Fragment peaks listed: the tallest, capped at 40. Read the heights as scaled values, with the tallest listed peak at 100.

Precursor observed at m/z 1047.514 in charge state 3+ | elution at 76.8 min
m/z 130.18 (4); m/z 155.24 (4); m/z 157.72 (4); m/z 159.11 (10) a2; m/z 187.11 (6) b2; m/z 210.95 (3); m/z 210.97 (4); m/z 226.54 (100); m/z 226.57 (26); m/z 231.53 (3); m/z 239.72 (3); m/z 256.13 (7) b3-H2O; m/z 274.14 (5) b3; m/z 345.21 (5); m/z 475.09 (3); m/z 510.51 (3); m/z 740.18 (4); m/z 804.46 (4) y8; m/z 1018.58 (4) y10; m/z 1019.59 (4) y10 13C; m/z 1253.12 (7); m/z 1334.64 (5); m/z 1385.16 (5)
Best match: SVSVTYGSGSFRGEEYTDTVTLGDGLTITK [low]

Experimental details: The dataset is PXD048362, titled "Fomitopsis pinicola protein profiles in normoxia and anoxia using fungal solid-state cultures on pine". The sample was obtained from Fomitopsis pinicola. Proteins were proteolysed with trypsin. Spectra were acquired on Orbitrap Exploris 480.